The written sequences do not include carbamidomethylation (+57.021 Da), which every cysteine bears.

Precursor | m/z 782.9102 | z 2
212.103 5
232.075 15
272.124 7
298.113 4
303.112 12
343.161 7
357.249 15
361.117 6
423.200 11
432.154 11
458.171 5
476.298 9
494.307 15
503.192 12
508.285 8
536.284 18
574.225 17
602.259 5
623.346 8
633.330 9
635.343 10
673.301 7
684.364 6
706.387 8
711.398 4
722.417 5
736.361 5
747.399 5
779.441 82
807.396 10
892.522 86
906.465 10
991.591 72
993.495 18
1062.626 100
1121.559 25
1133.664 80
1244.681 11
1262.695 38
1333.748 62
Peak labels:
- 1062.626: y10
- 892.522: y8
- 779.441: y7
- 1133.664: y11
- 991.591: y9
- 1333.748: y13
- 1262.695: y12
- 574.225: b6
- 357.249: y3
- 494.307: y4
- 232.075: b2
- 503.192: b5
- 303.112: b3
- 432.154: b4
- 423.200: GVEH internal
- 476.298: y4-H2O
- 623.346: y5
- 272.124: AEA internal
- 673.301: b7
- 343.161: AEAA internal
- 361.117: CAE internal
- 747.399: y14^2+
- 722.417: y6
Peptide call: ACAEAAVIGVEHPIK
Match probability: 99%
Lower-ranked matches: none in contention
Modifications: only the fixed ones
Molecular formula: C68H113N19O21S
Monoisotopic mass: 1563.8079 Da
Explained intensity: 81%
Bond coverage: 12 of 14
Order not fixed by the main ion series: P13-K15

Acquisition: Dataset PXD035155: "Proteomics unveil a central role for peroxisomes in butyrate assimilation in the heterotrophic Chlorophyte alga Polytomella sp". The sample was obtained from Polytomella sp. SAG 198.80. Recorded for this sample: strain: SAG 198.80; material: cells; medium: HBP medium with butyrate (1 gC/L); time: exponential growth phase. Protease: trypsin. The instrument in this experiment was Q Exactive HF.